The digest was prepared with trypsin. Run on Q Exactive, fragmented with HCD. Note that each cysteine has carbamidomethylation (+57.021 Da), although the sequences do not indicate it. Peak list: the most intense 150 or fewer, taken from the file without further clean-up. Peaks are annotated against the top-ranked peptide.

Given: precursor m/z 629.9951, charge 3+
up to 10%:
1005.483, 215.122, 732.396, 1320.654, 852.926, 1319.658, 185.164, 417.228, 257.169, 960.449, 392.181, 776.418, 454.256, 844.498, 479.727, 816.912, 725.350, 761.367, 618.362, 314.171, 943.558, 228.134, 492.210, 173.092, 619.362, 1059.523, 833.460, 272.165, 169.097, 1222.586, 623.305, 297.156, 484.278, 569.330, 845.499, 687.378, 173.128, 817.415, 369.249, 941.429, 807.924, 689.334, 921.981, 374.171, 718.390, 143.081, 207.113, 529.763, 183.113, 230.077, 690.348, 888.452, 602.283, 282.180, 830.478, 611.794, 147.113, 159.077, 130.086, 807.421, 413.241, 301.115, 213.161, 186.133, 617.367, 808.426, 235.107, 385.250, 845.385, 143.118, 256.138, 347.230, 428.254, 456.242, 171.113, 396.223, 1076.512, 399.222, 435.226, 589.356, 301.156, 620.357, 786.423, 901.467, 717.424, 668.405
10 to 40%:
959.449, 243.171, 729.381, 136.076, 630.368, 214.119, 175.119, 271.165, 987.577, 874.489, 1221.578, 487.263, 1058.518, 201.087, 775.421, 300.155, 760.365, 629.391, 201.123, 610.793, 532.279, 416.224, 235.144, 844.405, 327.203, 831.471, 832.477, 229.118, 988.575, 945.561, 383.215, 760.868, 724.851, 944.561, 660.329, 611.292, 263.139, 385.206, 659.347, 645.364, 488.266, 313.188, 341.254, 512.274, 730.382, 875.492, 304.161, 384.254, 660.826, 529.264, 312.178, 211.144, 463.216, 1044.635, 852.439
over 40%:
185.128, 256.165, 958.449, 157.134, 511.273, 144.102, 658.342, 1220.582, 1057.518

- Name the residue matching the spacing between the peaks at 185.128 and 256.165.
  Subtraction gives 71.037, which matches the residue mass of alanine (A) (71.037).

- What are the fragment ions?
  - 175.119: y1
- 312.178: y2
- 383.215: y3
- 454.256: y4
- 511.273: y5
- 256.138: y5++
- 658.342: y6
- 729.381: y7
- 844.405: y8
- 958.449: y9
- 479.727: y9++
- 1057.518: y10
- 529.264: y10++
- 1220.582: y11
- 610.793: y11++
- 1319.658: y12
- 660.329: y12++
- 724.851: y13++
- 760.365: y14++
- 816.912: y15++
- 852.439: y16++
- 185.128: b2
- 256.165: b3
- 369.249: b4
- 569.330: b6
- 668.405: b7
- 831.471: b8
- 941.429: y9-NH3
- 602.283: y11-NH3++
- 157.134: a2
- 341.254: a4
- 143.081: internal AA
- 173.092: internal AE-CO
- 201.087: internal AE
- 201.123: internal EV-CO
- 214.119: internal VN
- 229.118: internal EV
- 230.077: internal ND
- 235.144: internal VY-CO
- 263.139: internal VY
- 300.155: internal AEV
- 301.115: internal NDA
- 314.171: internal LAE
- 327.203: internal AALA
- 374.171: internal EVY-H2O
- 385.206: internal ALAE
- 392.181: internal EVY
- 413.241: internal LAEV
- 463.216: internal AEVY
- 492.210: internal YVND
- 136.076: Y immonium
- 186.133: b2 M+1
- 215.122: internal VN M+1
- 257.169: b3 M+1
- 301.156: internal AEV M+1
- 512.274: y5 M+1
- 529.763: y10++ M+1
- 611.292: y11++ M+1
- 611.794: y11++ M+2
- 659.347: y6 M+1
- 660.826: y12++ M+1
- 725.350: y13++ M+1
- 730.382: y7 M+1
- 760.868: y14++ M+1
- 761.367: y14++ M+2
- 817.415: y15++ M+1
- 832.477: b8 M+1
- 959.449: y9 M+1
- 960.449: y9 M+2
- 1058.518: y10 M+1
- 1059.523: y10 M+2
- 1221.578: y11 M+1
- 1222.586: y11 M+2
- 1320.654: y12 M+1

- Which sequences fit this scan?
  LAALAEVYVNDAFGAAHR (firm)